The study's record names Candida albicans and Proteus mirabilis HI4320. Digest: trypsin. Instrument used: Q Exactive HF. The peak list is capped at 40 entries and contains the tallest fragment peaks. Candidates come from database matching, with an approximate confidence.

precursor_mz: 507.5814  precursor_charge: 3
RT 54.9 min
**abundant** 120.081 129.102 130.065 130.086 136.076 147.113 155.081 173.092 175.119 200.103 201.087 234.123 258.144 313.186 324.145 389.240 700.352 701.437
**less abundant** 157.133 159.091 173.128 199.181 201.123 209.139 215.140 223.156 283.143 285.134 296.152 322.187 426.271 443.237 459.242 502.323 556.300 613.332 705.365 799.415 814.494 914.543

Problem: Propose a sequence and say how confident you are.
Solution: NFHWHVSGPHFR (0.99)

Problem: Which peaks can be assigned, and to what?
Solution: 175.12: y1, 322.19: y2, 459.24: y3, 556.30: y4, 700.35: y6, 799.42: y7, 234.12: a2, 120.08: Imm-F, 159.09: Imm-W

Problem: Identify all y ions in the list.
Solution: y1, y2, y3, y4, y6 and y7.

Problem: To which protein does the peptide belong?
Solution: Ferritin-like protein (PMI1804, B4EZH1, Proteus mirabilis), residues 56 to 67.

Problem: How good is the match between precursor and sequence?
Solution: The m/z calculates to 507.5813, so the error is +0.1 ppm.